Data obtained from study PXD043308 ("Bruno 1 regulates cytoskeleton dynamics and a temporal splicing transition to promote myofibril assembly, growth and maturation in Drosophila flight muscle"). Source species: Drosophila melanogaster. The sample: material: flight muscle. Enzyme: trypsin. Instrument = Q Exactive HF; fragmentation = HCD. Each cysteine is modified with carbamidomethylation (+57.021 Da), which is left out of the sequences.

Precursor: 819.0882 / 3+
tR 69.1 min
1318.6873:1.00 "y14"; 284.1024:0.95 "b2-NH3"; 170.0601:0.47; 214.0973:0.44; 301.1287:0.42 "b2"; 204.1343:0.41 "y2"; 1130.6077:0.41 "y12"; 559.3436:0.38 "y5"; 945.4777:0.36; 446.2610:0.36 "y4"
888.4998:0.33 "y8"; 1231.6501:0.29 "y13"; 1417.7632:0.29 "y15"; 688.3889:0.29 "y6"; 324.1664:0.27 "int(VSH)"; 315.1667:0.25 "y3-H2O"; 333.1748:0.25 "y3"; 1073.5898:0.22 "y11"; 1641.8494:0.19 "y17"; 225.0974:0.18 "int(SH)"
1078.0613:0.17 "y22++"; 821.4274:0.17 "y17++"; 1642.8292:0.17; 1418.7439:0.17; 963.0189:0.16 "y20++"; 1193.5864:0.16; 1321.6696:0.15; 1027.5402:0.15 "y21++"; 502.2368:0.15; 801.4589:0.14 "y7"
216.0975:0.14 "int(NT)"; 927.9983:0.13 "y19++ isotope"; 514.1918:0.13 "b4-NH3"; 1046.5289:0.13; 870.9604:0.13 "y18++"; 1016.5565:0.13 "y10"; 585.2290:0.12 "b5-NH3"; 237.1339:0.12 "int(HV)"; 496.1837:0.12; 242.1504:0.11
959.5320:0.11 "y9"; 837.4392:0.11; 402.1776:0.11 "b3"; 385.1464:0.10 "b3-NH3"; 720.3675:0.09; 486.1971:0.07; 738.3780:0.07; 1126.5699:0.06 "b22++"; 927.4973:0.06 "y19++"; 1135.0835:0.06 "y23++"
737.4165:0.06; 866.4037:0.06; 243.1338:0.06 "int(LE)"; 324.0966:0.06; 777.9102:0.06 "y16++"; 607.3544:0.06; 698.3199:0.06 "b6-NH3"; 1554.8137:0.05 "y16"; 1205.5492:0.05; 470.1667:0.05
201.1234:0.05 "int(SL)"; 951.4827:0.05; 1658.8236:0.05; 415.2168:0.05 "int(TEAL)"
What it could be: {"WNTEALVSHVSTGGGASLELLEGK": 0.99}
Mods: none
Chemical formula: C107H171N29O37
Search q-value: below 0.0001
Protein: Phosphoglycerate kinase (Pgk, Q01604)
Protein positions: 381-404
Stretches of unproven order: G23-K24